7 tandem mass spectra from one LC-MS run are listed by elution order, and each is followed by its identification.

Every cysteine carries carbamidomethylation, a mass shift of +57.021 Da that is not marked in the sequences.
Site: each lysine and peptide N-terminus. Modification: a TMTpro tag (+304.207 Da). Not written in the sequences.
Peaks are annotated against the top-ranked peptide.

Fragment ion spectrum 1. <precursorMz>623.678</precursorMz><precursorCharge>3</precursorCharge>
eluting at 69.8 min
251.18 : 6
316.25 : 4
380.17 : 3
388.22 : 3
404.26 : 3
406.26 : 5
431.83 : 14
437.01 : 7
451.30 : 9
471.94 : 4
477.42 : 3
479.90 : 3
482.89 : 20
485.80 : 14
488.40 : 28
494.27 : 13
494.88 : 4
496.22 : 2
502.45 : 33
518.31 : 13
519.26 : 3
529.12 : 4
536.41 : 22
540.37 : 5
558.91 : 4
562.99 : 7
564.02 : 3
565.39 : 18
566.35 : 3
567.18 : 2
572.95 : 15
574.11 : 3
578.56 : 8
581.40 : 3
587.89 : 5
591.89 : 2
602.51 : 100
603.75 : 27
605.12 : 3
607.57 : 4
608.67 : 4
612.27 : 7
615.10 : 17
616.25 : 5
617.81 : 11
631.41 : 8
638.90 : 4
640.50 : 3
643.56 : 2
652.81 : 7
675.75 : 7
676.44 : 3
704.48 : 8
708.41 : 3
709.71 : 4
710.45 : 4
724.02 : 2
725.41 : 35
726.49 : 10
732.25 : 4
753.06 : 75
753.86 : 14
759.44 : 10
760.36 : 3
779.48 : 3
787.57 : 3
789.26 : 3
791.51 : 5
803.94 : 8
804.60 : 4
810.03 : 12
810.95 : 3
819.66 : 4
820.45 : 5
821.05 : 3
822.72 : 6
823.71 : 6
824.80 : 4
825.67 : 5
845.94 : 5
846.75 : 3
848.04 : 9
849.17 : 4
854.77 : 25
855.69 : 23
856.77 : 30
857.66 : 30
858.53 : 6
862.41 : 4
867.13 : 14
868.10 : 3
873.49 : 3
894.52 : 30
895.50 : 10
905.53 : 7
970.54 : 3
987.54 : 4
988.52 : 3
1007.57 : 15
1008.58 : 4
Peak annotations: y1 +K 451.30; y2 +N 565.39; y3 +C 725.41; y4 +H 862.41; y4(2+) 431.83; y5(2+) +L 488.40; b1 +T 406.26; b4 +PIY 779.48; b5 +D 894.52; b6 +L 1007.57; b7(2+) +H 572.95; precursor-H2O(3+) 617.81; y2+i 566.35; y3+i 726.49; b5+i 895.50; b6+i 1008.58
Leading candidate: TPIYDLHCNK
Certainty: high
Calculated monoisotopic mass: 1868.0111 Da | Intensity explained: 22% | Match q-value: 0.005

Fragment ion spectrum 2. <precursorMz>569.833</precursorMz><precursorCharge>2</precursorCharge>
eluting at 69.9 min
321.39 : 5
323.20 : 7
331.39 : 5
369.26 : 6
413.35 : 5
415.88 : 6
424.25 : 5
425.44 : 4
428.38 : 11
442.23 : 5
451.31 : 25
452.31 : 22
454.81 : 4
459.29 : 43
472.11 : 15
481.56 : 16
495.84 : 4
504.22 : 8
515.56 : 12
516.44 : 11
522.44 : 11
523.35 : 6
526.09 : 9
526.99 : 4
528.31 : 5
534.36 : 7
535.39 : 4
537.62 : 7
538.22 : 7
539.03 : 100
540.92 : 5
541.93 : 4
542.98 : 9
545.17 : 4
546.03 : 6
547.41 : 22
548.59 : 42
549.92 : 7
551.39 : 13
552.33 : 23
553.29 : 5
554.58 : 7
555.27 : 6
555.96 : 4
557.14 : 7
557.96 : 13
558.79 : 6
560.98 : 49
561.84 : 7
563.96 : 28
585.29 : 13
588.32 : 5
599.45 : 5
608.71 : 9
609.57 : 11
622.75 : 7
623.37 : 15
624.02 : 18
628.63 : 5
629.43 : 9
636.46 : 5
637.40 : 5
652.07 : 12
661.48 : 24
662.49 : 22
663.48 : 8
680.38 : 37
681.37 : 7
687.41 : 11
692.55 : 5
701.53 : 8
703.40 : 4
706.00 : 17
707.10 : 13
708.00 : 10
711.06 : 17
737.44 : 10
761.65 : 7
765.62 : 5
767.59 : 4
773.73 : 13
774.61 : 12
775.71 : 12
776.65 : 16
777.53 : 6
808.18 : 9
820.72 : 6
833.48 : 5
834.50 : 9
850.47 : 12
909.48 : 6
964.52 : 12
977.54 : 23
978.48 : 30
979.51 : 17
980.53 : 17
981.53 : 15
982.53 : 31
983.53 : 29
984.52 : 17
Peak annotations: y4 459.29; y5 +E 588.32; y6 +V 687.41; b2 +FV 551.39; b3 +E 680.38; b4 +G 737.44; b5 +L 850.47; b6 +N 964.52; y4-NH3 442.23; a1 424.25; precursor-H2O(2+) 560.98; b3+i 681.37
Leading candidate: FVEGLNR
Certainty: high
Calculated monoisotopic mass: 1137.6467 Da | Intensity explained: 16% | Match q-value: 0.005 | From protein: GATOR1 complex protein DEPDC5 (Depdc5, A0A8I5YBC5)

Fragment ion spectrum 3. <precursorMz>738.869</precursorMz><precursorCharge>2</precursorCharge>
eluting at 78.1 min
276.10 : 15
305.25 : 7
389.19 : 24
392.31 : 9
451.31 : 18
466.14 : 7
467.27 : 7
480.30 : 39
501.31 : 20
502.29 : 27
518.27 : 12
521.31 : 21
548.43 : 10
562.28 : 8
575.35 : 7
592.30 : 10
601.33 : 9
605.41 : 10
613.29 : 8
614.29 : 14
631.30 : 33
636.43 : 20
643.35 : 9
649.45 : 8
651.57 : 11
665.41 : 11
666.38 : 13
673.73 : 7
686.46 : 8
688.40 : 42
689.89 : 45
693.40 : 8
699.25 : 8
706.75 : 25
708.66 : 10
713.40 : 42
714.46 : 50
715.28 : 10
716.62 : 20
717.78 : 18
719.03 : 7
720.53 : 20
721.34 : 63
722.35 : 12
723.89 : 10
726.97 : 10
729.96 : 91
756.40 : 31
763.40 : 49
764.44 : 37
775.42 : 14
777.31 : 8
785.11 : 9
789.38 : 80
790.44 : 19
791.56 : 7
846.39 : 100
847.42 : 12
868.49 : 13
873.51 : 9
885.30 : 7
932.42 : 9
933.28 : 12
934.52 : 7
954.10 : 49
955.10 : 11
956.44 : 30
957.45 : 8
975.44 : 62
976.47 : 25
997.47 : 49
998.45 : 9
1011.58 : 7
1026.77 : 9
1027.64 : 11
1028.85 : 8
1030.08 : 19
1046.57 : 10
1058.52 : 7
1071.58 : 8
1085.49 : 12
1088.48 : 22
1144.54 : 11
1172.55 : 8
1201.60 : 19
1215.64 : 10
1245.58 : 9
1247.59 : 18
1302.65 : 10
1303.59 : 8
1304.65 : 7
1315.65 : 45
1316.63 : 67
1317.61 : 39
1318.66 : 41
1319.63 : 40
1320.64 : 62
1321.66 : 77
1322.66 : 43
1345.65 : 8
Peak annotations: y4 480.30; y5(2+) +E 305.25; y6 +F 756.40; y7 +E 885.30; y8 +A 956.44; y9 +E 1085.49; b1 +S 392.31; b2 +E 521.31; b3 +A 592.30; b4 +E 721.34; b5 +F 868.49; b6 +E 997.47; b7 +F 1144.54; b8 +A 1215.64; b9 +S 1302.65; b3-NH3 575.35; a4 693.40; precursor-H2O(2+) 729.96; b4+i 722.35; y8+i 957.45; b6+i 998.45; b9+i 1303.59
Leading candidate: SEAEFEFASR
Certainty: fairly high
Calculated monoisotopic mass: 1475.7217 Da | Intensity explained: 21% | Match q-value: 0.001 | From protein: Dystrophin (Dmd, P11530)

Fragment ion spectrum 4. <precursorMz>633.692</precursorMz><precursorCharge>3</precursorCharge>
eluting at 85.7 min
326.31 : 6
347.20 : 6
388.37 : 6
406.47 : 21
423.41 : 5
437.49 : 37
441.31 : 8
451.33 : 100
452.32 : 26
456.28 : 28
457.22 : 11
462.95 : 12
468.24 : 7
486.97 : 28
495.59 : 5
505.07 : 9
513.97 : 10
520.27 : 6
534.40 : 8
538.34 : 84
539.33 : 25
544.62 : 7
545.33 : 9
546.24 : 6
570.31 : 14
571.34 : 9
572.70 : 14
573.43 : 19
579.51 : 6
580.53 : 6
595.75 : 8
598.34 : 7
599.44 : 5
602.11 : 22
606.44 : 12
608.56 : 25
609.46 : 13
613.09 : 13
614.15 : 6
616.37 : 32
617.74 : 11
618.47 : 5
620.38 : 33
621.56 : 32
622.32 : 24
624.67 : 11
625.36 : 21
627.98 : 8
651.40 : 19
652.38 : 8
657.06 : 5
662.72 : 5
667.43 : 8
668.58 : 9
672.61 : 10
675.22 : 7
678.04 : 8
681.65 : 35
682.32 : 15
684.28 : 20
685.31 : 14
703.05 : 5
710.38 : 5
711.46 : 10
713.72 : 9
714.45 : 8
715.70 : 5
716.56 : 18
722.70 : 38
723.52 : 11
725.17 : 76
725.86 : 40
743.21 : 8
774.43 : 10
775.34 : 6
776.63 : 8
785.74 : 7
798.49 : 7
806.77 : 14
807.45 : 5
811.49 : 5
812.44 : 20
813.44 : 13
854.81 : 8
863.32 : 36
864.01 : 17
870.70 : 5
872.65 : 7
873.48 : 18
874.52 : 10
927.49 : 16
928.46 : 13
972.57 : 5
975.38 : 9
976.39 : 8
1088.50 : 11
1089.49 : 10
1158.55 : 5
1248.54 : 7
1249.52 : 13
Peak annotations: y4 456.28; y5 +N 570.31; y6 +N 684.28; y8 +GA 812.44; y9 +D 927.49; y10(2+) +V 513.97; b3 +TTL 620.38; b5 +PG 774.43; b6 +V 873.48; b6(2+) 437.49; b7 +V 972.57; b10(2+) +DGA 608.56; b12(2+) +NN 722.70; b14(2+) +PA 806.77; b15(2+) +I 863.32; y6-NH3 667.43; y4+i 457.22; b5+i 775.34; y8+i 813.44; b6+i 874.52
Leading candidate: TTLPGVVDGANNPAIR
Certainty: fairly high
Calculated monoisotopic mass: 1898.0546 Da | Intensity explained: 24% | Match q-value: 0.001

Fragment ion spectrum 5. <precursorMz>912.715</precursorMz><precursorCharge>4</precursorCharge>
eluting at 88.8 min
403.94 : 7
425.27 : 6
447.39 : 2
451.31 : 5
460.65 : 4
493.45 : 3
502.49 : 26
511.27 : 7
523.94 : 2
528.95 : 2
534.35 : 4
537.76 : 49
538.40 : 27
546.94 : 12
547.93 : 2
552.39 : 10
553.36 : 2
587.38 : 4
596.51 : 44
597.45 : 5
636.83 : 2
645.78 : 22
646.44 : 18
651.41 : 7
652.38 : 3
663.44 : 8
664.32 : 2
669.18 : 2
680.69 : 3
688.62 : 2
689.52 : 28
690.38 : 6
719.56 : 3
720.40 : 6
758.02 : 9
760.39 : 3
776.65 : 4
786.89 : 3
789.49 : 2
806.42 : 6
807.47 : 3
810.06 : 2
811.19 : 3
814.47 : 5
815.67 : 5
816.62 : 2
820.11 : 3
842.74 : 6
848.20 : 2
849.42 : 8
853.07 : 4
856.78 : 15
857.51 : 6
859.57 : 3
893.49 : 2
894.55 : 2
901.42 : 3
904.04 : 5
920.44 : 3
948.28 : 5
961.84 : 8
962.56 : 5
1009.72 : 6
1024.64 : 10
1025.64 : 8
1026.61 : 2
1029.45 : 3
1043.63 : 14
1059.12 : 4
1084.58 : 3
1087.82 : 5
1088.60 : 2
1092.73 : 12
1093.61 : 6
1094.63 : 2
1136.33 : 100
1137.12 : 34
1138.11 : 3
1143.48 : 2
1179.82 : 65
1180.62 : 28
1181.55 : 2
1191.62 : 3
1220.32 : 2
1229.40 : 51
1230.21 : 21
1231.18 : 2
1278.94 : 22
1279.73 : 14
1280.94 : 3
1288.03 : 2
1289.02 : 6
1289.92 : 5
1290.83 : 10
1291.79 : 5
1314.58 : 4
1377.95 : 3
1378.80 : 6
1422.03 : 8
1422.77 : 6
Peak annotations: y1 +K 451.31; y4 +PEE 806.42; y5 +S 893.49; y15(2+) 1009.72; y18(2+) +PGV 1136.33; y18(3+) 758.02; y19(2+) +S 1179.82; y20(2+) +V 1229.40; y21(2+) +V 1278.94; b3 +ASA 534.35; b4 +E 663.44; b5 +G 720.40; b6 +E 849.42; b7 +A 920.44; b9 +TA 1092.73; b9(2+) 546.94; b10 +V 1191.62; b10(2+) 596.51; b11 +V 1290.83; b12 +S 1377.95; b12(2+) 689.52; b4+i 664.32; y4+i 807.47; b9+i 1093.61; b11+i 1291.79
Leading candidate: ASAEGEATAVVSPGVTQAVVEEHCASPEEK
Certainty: high
Calculated monoisotopic mass: 3646.8282 Da | Intensity explained: 45% | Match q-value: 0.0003 | From protein: Microtubule-associated protein 1B (Map1b, P15205)

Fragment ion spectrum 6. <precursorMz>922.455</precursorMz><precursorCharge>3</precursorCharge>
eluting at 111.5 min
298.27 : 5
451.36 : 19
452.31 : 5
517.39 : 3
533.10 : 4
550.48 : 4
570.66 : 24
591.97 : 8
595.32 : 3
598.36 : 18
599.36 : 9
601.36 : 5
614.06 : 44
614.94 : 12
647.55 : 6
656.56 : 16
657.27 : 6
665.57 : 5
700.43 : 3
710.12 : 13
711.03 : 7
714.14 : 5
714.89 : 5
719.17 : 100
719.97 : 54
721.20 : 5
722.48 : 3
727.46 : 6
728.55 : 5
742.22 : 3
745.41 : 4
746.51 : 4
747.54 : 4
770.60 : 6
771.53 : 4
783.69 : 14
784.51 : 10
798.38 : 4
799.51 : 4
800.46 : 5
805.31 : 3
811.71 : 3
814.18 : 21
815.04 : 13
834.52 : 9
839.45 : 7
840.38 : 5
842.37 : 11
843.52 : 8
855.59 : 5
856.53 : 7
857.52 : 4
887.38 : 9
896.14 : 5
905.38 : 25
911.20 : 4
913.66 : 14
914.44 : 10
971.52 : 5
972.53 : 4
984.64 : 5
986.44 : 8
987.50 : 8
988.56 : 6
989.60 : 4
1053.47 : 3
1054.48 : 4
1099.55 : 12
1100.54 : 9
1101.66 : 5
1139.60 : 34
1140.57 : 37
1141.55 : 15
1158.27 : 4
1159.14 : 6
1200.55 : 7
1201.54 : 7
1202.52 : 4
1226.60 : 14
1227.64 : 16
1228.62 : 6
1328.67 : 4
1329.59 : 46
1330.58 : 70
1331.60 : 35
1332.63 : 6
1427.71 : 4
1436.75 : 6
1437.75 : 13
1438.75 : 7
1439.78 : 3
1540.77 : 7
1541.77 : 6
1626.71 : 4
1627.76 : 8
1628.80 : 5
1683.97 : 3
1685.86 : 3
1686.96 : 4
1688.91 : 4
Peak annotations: y1 +K 451.36; y2 +F 598.36; y3 +E 727.46; y4 +D 842.37; y5 +E 971.52; y7 +PA 1139.60; y8 +S 1226.60; y8(2+) 614.06; y10 +PL 1436.75; y10(2+) 719.17; y11(2+) +E 783.69; y14(2+) +DWT 984.64; b4 798.38; b6 +DW 1099.55; b7 +T 1200.55; b8 +E 1329.59; b11 +PLS 1626.71; b11(2+) 814.18; y10-H2O(2+) 710.12; y1+i 452.31; y2+i 599.36; b6+i 1100.54
Leading candidate: TNDYDWTEPLSPAEDEFK
Certainty: high
Calculated monoisotopic mass: 2764.3365 Da | Intensity explained: 37% | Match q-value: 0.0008 | From protein: dipeptidyl-peptidase IV (Dpp9, A0A8I6GBE0)

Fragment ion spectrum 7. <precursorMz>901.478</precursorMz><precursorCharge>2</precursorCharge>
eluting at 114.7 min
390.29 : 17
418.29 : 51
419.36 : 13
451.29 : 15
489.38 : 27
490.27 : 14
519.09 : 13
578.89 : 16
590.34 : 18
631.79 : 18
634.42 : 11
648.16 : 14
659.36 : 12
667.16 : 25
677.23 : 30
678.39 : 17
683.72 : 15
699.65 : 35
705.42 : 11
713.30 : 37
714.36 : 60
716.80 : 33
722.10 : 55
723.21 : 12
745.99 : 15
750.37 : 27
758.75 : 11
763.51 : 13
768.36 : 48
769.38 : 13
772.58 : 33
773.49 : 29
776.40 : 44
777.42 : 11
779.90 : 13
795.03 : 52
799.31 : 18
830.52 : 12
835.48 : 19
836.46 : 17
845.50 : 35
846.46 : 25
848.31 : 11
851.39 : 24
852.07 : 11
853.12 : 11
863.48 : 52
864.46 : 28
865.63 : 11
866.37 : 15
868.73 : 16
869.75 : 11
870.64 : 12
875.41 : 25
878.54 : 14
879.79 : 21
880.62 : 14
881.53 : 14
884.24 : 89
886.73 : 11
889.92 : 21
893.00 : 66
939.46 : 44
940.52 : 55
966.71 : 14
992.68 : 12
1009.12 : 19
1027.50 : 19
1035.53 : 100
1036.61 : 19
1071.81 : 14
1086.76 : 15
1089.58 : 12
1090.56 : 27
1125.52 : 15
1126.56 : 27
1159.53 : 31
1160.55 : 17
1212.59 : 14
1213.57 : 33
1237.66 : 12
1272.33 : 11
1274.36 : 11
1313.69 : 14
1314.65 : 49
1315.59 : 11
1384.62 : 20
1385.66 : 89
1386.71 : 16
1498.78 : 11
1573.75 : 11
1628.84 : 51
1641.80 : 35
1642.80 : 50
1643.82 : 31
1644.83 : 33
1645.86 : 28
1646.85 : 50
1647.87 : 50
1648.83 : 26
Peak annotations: y5 713.30; y7 +PE 939.46; y8 +W 1125.52; y9 +S 1212.59; y10 +T 1313.69; y11 +A 1384.62; b1 +L 418.29; b2 +A 489.38; b3 +T 590.34; b4 +S 677.23; b5 +W 863.48; b7 +PE 1089.58; b4-H2O 659.36; b5-H2O 845.50; a1 390.29; a5 835.48; b1+i 419.36; b4+i 678.39; b5+i 864.46
Leading candidate: LATSWPEFYIDR
Certainty: fairly high
Calculated monoisotopic mass: 1800.9371 Da | Intensity explained: 18% | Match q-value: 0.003

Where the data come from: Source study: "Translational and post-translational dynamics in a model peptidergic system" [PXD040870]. Sample source (organism): Rattus norvegicus. The sample: strain: Sprague Dawley; material: supraoptic nucleus (neuronal cell bodies); group: treatments mixed within TMT plex: control and 48 h water deprivation; fraction: 13. The protein sample was treated with trypsin for digestion. Instrument and fragmentation method: Orbitrap Fusion Lumos, CID. The fragment scans are low resolution (about ±0.5 m/z).